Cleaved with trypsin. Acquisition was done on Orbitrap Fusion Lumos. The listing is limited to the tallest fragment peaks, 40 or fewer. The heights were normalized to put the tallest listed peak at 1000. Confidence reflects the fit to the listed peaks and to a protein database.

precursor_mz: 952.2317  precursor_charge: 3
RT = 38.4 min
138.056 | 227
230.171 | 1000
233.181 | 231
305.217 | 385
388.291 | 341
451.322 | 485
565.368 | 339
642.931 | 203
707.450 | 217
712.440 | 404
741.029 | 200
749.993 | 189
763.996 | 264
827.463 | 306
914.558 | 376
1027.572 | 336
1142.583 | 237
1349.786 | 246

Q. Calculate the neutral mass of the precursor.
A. The expression (m/z − 1.00728) × 3 evaluates to 2853.673 Da.

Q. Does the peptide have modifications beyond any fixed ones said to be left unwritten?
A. Yes, as follows: a TMTpro tag on the N-terminus, a TMTpro tag on K1, a TMTpro tag on K2 and a TMTpro tag on K14.

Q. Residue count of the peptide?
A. It contains 14 residues.

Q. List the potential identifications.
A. (+304.21)-K(+304.21)K(+304.21)DEISVDSLDFNK(+304.21)
ID confidence: firm
Next best: -

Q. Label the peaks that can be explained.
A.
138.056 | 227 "?"
230.171 | 1000 "?"
233.181 | 231 "?"
305.217 | 385 "cleaved tag"
388.291 | 341 "?"
451.322 | 485 "y1"
565.368 | 339 "y2"
642.931 | 203 "b3^2+"
707.450 | 217 "b4^2+"
712.440 | 404 "y3"
741.029 | 200 "?"
749.993 | 189 "?"
763.996 | 264 "b5^2+"
827.463 | 306 "y4"
914.558 | 376 "b8^2+"
1027.572 | 336 "y6"
1142.583 | 237 "?"
1349.786 | 246 "?"

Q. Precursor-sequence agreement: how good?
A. Error in ppm: +4.9 (calculated m/z 952.2271).

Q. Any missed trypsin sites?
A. No cut occurred after K1 and K2, so the count is 2.

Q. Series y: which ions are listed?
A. y1, y2, y3, y4 and y6.